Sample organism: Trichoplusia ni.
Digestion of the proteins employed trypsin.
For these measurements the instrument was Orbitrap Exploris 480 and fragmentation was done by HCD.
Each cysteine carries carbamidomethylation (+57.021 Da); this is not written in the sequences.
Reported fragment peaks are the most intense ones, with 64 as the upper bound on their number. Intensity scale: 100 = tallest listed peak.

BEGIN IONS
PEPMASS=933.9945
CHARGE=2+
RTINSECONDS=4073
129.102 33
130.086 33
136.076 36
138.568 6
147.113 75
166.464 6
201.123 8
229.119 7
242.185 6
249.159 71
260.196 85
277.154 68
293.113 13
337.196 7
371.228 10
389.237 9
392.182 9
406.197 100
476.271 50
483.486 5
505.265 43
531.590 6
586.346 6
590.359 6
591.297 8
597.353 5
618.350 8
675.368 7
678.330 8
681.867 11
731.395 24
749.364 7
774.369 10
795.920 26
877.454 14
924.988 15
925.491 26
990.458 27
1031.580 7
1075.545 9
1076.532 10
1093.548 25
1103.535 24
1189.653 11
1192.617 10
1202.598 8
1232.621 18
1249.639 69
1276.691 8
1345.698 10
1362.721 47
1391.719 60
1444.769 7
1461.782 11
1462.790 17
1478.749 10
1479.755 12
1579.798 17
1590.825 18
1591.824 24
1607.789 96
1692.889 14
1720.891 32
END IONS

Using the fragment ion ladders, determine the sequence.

Converting the precursor at m/z 933.9945 (2+) to neutral mass gives 1865.974 Da.

y ladder, starting at 19.018 for water plus a proton, read from the C-terminus:
y1 147.113: +128.095 = K
y2 260.196: +113.083 = L/I
y3 389.237: +129.041 = E
y4 476.271: +87.034 = S
y5 591.297: +115.026 = D
y6 678.330: +87.033 = S
y7 749.364: +71.034 = A
y 1093.548: +344.184 = residues not identified by this step
y 1192.617: +99.069 = V
y 1249.639: +57.022 = G
y 1362.721: +113.082 = L/I
y 1461.782: +99.061 = V
y 1590.825: +129.043 = E
The gap from the last y ion to the whole peptide (MH+) is 276.16, which corresponds to a gap (could be L/I + Y, in either order)

The b series goes from the N-terminus, and its starting value is a proton (1.007):
b2 277.154: +276.147 = a gap (could be L/I + Y, in either order)
b3 406.197: +129.043 = E
b4 505.265: +99.068 = V
b5 618.350: +113.085 = L/I
b6 675.368: +57.018 = G
b 1031.580: +356.212 = residues not identified by this step
b 1189.653: +158.073 = a gap (could be A + S, or G + T, in either order)
b 1276.691: +87.038 = S
b 1391.719: +115.028 = D
b 1478.749: +87.030 = S
b 1607.789: +129.040 = E
b 1720.891: +113.102 = L/I
Remainder from the last b ion to MH+ minus water: 128.08 = K

Joining the ladders at b 1031.580 and y 1093.548: 257.14 = a gap (could be E + K, or R + T, in either order)
Joining the ladders at b 1031.580 and y 749.364: 87.05 = S

Result: [gap 276.147]EVLGV[gap 257.14]SASDSELK, incomplete where a mass is shown. Each L may be isoleucine.

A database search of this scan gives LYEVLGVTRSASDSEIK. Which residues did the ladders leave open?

276.147 = LY (calculated 276.147)
257.14 = TR (calculated 257.149)
Its calculated mass is 1865.973 Da, and the precursor gives 1865.974.

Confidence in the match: confident, 99%
Peak identities:
y1-18 129.102
y1-17 130.086
Imm-Y 136.076
y1 147.113
VT internal 201.123
EV internal 229.119
y2-18 242.185
a2 249.159
y2 260.196
b2 277.154
YE internal 293.113
y3-18 371.228
y3 389.237
YEV internal 392.182
b3 406.197
y4 476.271
b4 505.265
y5 591.297
b5 618.350
b6 675.368
y6 678.330
y13^2 681.867
y14^2 731.395
y7 749.364
y15^2 795.920
y16^2 877.454
precursor-18^2 924.988
precursor-18^2 13C 925.491
b9 1031.580
y10-18 1075.545
y10 1093.548
b11 1189.653
y11 1192.617
y12-17 1232.621
y12 1249.639
b12 1276.691
y13-17 1345.698
y13 1362.721
b13 1391.719
y14-17 1444.769
y14 1461.782
y14 13C 1462.790
b14 1478.749
b14 13C 1479.755
a15 1579.798
y15 1590.825
y15 13C 1591.824
b15 1607.789
a16 1692.889
b16 1720.891